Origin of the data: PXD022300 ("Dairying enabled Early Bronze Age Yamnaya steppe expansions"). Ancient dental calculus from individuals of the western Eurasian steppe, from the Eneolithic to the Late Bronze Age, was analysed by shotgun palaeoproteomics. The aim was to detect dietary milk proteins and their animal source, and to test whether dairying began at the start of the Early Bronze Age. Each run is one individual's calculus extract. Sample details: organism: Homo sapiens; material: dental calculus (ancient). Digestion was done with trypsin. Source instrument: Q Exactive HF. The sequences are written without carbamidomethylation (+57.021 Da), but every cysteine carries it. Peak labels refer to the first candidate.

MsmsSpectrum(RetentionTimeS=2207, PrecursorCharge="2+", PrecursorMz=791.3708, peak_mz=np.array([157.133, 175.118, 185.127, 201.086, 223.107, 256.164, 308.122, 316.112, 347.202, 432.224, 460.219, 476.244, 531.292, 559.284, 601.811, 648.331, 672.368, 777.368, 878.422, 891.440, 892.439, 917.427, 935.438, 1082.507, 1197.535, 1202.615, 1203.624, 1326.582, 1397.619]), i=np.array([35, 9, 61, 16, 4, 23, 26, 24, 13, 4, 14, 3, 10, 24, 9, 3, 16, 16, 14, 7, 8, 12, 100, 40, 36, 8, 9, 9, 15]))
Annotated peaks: 157.133 (a2), 175.118 (y1), 185.127 (b2), 201.086 (AE internal), 256.164 (b3), 316.112 (AED internal), 347.202 (y3), 476.244 (y4), 648.331 (y6), 777.368 (y7), 878.422 (y8), 917.427 (y9-H2O), 935.438 (y9), 1082.507 (y10), 1197.535 (y11), 1326.582 (y12), 1397.619 (y13)
Candidates, best first:
1) ALAEDFGTETAEATR	99%
Mods: none
Precursor mass error: -3.0 ppm
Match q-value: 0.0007
Precursor neutral mass: 1580.727 Da